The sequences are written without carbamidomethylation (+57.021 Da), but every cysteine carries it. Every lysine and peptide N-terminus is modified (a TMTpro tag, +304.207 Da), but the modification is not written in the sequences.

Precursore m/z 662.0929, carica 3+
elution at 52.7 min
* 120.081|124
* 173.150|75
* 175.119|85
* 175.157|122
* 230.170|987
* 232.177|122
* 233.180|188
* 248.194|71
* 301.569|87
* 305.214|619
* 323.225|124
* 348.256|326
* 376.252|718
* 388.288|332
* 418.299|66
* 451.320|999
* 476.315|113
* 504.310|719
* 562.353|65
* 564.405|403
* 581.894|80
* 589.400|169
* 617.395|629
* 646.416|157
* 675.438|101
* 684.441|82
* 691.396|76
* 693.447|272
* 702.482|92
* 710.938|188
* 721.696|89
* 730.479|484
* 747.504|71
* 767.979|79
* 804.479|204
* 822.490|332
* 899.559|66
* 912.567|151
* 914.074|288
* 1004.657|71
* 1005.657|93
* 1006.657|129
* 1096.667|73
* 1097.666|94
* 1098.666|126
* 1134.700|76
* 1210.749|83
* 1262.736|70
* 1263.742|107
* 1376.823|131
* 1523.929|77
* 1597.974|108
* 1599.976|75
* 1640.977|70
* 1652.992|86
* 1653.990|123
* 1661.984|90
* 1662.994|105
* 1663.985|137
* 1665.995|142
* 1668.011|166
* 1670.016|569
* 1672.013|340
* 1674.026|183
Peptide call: AQLLKEELK [high, 99%]
Modifications: only the fixed ones
Theoretical neutral mass: 1983.2550 Da
Precursor error: +0.9 ppm
Cleavages seen: 8 of 8
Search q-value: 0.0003
Source protein: Prostaglandin-H2 D-isomerase (Ptgds, P22057)
Taxon: Rattus norvegicus
Residues the ladder does not order: none
Matched peaks:
y1	451.320
y2	564.405
y3	693.447
y4	822.490
y6^2+	684.441
b1	376.252
b2	504.310
b3	617.395
b4	730.479
b5^2+	581.894
b6^2+	646.416
b7^2+	710.938
y3-18	675.438
y4-18	804.479
a1	348.256
a2	476.315
a3	589.400
a4	702.482
internal KE	562.353
internal KEE	691.396
intact tag	305.214

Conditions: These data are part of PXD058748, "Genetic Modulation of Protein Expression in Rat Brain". Taxon: Rattus norvegicus. Recorded for this sample: material: whole brain. Peptides were produced with trypsin as the protease. The peptide ions were fragmented by HCD; the mass spectrometer was Orbitrap Fusion.